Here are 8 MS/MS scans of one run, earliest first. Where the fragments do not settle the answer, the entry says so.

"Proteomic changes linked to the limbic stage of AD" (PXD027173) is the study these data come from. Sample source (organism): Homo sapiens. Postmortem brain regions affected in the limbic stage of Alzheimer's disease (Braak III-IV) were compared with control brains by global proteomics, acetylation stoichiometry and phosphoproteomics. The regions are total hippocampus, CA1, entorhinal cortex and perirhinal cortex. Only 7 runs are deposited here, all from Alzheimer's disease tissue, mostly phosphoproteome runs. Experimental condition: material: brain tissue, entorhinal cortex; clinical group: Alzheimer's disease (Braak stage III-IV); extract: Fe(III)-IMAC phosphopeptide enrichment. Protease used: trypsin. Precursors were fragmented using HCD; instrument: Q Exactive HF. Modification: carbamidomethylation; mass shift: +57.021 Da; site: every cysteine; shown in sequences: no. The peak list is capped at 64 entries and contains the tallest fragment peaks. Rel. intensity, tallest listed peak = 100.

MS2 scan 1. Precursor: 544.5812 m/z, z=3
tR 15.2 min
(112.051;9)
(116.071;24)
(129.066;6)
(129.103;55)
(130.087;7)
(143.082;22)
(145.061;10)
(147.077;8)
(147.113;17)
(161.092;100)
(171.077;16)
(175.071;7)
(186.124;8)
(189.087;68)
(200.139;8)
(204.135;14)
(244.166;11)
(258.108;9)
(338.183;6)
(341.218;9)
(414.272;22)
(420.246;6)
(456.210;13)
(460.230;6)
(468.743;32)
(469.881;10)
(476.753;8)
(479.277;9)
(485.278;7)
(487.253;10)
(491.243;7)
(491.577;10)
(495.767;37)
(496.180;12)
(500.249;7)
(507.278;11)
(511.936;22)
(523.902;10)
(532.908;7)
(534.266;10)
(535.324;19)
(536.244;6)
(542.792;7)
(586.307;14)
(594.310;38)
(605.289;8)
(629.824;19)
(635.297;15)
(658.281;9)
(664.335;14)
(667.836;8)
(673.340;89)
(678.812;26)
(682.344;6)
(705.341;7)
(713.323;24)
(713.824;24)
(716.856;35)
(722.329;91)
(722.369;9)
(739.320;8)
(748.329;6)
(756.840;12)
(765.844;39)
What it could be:
#1 TSSSSDDSKRS[Phospho]PLGK (prob. 80%)
#2 TSSSSDDS[Phospho]KRSPLGK (prob. 15%)
The fragments leave the site open.
Matched peaks, assuming the first: 161.092 a2; 722.329 y13^2; 673.340 y13-H3PO4^2; 189.087 b2; 129.103 y1-H2O; 765.844 y14^2; 716.856 y14-H3PO4^2; 678.812 y12^2; 713.824 y13-H2O^2 13C; 713.323 y13-H2O^2; 414.272 y4; 629.824 y12-H3PO4^2; 147.113 y1; 171.077 b2-H2O; 635.297 y11^2; 204.135 y2; 586.307 y11-H3PO4^2; 756.840 y14-H2O^2; 534.266 y9^2; 258.108 b3-H2O; 147.077 SS-CO internal; 186.124 y2-H2O; 476.753 y8^2; 175.071 SS internal; 485.278 y9-H3PO4^2; 130.087 y1-NH3; 542.792 y10-H3PO4^2

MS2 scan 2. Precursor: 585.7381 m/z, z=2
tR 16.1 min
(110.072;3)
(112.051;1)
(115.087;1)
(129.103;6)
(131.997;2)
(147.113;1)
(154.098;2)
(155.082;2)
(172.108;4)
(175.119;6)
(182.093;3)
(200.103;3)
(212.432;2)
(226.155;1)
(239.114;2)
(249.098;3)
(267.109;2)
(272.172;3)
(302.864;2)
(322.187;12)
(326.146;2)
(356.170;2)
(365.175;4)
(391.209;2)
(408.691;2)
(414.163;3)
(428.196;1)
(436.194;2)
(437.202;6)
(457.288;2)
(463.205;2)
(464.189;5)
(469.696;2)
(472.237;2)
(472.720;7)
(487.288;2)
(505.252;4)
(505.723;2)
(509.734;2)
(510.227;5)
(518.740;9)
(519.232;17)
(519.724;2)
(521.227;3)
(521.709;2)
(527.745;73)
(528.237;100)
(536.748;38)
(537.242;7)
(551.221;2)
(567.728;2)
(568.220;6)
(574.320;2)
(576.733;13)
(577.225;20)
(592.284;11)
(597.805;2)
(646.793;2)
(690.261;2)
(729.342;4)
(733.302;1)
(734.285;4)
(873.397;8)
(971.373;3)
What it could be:
#1 QAGSHSNS[Phospho]FR (prob. 99%)
Theoretical neutral mass: 1169.4615 Da | Bond coverage: 6 of 9
Matched peaks: 536.748 precursor-H3PO4^2; 577.225 precursor-NH3^2; 576.733 precursor-H2O^2; 322.187 y2; 592.284 y5-H3PO4; 873.397 y8-H3PO4; 472.720 y9-H3PO4^2; 437.202 y8-H3PO4^2; 175.119 y1; 464.189 b5-NH3; 505.252 y4-H3PO4; 172.108 a2; 365.175 y6-H3PO4^2; 729.342 y6-H3PO4; 200.103 b2; 110.072 immonium H; 182.093 b2-H2O; 414.163 y6^2; 971.373 y8; 391.209 y3-H3PO4; 521.709 y9^2; 551.221 b6-NH3; 690.261 y5; 408.691 y7-H3PO4^2; 239.114 b3-H2O; 463.205 b5-H2O; 326.146 b4-H2O

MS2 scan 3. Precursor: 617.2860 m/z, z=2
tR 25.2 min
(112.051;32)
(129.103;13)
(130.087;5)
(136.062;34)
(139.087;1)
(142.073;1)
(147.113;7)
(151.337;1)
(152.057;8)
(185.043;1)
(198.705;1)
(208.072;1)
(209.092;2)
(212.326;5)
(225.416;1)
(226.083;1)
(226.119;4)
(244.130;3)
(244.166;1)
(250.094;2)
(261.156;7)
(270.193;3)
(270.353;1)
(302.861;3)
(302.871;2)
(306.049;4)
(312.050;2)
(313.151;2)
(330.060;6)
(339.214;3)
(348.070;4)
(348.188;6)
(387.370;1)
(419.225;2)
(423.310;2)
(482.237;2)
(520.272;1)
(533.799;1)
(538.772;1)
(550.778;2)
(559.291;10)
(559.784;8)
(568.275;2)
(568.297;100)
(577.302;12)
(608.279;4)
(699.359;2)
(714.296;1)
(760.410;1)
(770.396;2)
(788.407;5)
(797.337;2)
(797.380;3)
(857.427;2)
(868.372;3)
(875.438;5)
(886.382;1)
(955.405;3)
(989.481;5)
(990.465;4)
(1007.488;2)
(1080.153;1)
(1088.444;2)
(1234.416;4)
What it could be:
#1 RLS[Phospho]YNTASNK (prob. 99%)
Theoretical neutral mass: 1232.5551 Da | Bond coverage: 7 of 9
Matched peaks: 568.297 precursor-H3PO4^2; 129.103 y1-H2O; 147.113 y1; 261.156 y2; 348.188 y3; 989.481 b9-H3PO4; 788.407 b7-H3PO4; 875.438 b8-H3PO4; 130.087 y1-NH3; 608.279 precursor-H2O^2; 339.214 b3-H3PO4; 270.193 b2; 244.130 y2-NH3; 955.405 b8-H2O; 797.380 y7; 868.372 b7-H2O; 419.225 y4; 797.337 b6-H2O; 714.296 b5; 886.382 b7; 520.272 y5

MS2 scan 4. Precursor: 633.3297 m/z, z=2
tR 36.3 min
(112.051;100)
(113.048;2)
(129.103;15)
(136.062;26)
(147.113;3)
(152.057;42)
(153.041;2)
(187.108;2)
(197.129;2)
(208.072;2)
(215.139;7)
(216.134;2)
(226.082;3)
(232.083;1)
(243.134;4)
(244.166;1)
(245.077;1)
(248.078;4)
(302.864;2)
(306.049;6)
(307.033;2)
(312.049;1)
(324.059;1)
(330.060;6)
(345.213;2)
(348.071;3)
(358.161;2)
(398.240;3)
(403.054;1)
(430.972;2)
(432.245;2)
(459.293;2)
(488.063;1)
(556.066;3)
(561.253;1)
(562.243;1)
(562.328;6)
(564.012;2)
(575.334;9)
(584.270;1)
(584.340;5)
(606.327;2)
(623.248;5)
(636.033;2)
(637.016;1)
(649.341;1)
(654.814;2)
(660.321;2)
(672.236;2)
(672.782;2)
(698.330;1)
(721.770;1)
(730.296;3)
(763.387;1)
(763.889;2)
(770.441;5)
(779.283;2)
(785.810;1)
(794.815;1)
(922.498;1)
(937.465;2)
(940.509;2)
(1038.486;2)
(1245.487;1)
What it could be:
#1 KVTS[Phospho]PLQSPTK (prob. 70%)
#2 KVT[Phospho]SPLQSPTK (prob. 15%)
The fragments leave the site open.
Matched peaks, assuming the first: 129.103 y1-H2O; 584.340 precursor-H3PO4^2; 770.441 y7; 147.113 y1; 398.240 b4-H3PO4; 345.213 y3; 432.245 y4; 940.509 y9-H3PO4; 1038.486 y9

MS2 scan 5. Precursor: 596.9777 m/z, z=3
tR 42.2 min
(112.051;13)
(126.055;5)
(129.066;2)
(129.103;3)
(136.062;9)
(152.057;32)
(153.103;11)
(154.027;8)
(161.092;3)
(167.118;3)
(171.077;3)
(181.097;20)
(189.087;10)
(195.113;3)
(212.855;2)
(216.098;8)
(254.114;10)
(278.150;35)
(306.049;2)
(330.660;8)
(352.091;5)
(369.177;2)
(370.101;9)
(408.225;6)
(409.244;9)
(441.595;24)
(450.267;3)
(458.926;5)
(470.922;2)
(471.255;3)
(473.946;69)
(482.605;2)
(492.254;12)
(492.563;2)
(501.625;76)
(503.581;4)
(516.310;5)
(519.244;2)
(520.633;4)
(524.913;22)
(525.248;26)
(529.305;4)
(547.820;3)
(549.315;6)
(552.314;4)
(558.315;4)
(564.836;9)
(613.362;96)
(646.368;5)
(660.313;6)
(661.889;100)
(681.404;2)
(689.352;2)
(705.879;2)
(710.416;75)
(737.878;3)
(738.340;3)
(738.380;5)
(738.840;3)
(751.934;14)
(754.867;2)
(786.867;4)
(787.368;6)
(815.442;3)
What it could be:
#1 STT[Phospho]PPPPPPRPPSRPK (prob. 90%)
Theoretical neutral mass: 1787.9084 Da | Bond coverage: 7 of 15
Matched peaks: 661.889 y12^2; 613.362 y11^2; 710.416 y13^2; 473.946 y13^3; 751.934 y14-H3PO4^2; 189.087 b2; 370.101 b3; 564.836 y10^2; 352.091 b3-H2O; 516.310 y9^2; 171.077 b2-H2O; 161.092 a2; 129.103 y1-H2O; 681.404 y6; 369.177 b4-H3PO4

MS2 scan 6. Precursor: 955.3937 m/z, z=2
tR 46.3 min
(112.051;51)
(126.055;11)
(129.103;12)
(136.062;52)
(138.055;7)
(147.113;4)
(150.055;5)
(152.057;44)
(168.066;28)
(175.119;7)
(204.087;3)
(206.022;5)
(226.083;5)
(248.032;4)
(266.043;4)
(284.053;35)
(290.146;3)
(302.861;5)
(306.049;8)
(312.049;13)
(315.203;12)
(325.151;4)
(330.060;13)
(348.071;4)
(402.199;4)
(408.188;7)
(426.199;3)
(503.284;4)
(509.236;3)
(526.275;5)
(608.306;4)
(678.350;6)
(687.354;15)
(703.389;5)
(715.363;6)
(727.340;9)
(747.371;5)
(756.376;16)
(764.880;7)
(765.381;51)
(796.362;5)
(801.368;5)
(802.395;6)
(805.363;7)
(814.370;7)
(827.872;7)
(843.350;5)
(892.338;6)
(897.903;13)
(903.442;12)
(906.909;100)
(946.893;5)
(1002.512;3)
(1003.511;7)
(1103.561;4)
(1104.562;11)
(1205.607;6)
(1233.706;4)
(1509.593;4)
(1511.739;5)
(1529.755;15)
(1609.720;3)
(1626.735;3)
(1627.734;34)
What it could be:
#1 SAKDS[Phospho]DDEEEVVHVDR (prob. 70%)
#2 S[Phospho]AKDSDDEEEVVHVDR (prob. 20%)
The fragments leave the site open.
Matched peaks, assuming the first: 175.119 y1; 946.893 precursor-NH3^2; 526.275 y4; 402.199 b4; 608.306 y5-NH3; 290.146 y2

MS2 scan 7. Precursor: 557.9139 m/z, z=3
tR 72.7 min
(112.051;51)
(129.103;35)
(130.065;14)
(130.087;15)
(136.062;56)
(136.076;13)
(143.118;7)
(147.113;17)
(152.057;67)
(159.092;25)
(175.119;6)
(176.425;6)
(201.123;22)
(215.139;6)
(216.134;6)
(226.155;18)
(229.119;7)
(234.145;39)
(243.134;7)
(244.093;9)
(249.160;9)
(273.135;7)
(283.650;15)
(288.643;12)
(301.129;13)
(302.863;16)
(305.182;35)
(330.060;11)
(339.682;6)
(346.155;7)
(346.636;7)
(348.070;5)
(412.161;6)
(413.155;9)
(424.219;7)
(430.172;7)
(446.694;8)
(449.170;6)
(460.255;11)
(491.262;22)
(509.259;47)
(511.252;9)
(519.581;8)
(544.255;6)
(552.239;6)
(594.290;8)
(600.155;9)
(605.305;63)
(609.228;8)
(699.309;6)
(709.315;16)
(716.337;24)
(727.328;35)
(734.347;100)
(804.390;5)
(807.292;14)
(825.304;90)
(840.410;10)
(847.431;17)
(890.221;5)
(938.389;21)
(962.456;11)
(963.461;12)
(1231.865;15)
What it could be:
#1 KPS[Phospho]SETDIENWASK (prob. 70%)
#2 KPSS[Phospho]ETDIENWASK (prob. 30%)
The fragments leave the site open.
Matched peaks, assuming the first: 734.347 y6; 825.304 b7; 605.305 y5; 234.145 y2; 305.182 y3; 129.103 y1-H2O; 727.328 b7-H3PO4; 159.092 immonium W; 716.337 y6-H2O; 491.262 y4; 201.123 DI-CO internal; 938.389 b8; 226.155 b2; 147.113 y1; 847.431 y7; 130.087 y1-NH3; 807.292 b7-H2O; 301.129 NW internal; 963.461 y8 13C; 962.456 y8; 840.410 b8-H3PO4; 511.252 b5-H3PO4; 413.155 b7^2; 244.093 EN internal; 609.228 b5; 430.172 ENW internal; 346.636 b6-H2O^2; 229.119 DI internal; 243.134 IE internal; 424.219 y7^2; 273.135 NW-CO internal; 412.161 ENW-H2O internal; 216.134 y2-H2O; 215.139 IE-CO internal; 552.239 precursor-NH3^3

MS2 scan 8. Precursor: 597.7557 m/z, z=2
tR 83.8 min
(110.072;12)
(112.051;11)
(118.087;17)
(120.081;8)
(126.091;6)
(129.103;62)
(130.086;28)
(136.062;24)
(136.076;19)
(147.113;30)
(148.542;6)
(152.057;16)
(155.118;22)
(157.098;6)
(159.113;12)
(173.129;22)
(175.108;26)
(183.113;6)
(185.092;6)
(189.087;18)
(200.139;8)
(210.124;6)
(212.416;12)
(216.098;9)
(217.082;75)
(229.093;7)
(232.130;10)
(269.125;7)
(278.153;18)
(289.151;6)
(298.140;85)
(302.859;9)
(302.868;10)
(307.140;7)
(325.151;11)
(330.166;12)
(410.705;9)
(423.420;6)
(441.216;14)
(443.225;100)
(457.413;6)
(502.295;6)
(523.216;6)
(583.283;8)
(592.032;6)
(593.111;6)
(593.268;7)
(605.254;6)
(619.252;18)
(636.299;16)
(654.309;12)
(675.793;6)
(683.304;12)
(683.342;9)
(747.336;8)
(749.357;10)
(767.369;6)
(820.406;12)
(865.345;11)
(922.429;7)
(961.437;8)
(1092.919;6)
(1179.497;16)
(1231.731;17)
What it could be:
#1 SELPSS[Phospho]APGGGGV (prob. 65%)
#2 SELPS[Phospho]SAPGGGGV (prob. 35%)
The fragments leave the site open.
Matched peaks, assuming the first: 443.225 y6; 217.082 b2; 175.108 y2; 189.087 a2; 118.087 y1; 330.166 b3; 654.309 b7-H3PO4; 865.345 y10; 232.130 y3; 229.093 GGGG internal; 922.429 b11-H3PO4; 269.125 PGGG internal; 767.369 y10-H3PO4; 289.151 y4; 157.098 y2-H2O